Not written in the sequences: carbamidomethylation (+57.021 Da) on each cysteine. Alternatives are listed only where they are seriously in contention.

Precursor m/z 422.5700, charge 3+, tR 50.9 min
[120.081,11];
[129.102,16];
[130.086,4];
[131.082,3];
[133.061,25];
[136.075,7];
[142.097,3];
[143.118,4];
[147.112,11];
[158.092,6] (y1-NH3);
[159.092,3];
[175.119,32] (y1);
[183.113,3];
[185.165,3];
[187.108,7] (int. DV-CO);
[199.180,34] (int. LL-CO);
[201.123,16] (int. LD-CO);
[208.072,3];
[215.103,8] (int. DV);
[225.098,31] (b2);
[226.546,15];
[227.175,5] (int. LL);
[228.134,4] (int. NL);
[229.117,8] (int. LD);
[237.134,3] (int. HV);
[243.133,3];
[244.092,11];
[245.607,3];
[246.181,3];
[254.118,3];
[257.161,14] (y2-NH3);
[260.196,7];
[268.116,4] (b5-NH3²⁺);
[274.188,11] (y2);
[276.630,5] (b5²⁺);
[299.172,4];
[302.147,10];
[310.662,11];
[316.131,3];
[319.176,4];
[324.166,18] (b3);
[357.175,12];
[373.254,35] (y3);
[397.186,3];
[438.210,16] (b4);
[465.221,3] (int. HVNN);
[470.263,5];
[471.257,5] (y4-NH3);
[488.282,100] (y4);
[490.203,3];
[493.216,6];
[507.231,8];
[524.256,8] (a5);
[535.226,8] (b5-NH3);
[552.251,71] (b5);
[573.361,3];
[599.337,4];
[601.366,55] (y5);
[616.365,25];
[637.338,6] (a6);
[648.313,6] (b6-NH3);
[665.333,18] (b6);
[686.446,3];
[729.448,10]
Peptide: SHVNNLLDVVR
Chance of being right: 99%
Mods: none; Chemical formula: C54H92N18O17; Cleavages seen: 9 of 10; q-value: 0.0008; Protein match: GTPase Era (era, H9UA40); Residues: 138-148; Order not shown by the fragments: S1-H2

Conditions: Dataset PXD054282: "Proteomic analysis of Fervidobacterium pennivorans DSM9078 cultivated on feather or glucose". The sample material stems from Fervidobacterium pennivorans DSM 9078. The study asks which enzymes the thermophilic anaerobe Fervidobacterium pennivorans DSM 9078 uses to degrade chicken feather keratin. Cells were grown with feather or glucose as the sole carbon source, and both the cellular proteome and the exoproteome were analysed by label-free shotgun proteomics. Conditions of this sample: strain: DSM 9078; genome: CP003260. The digesting enzyme was trypsin. The peptides were measured on Orbitrap Exploris 480.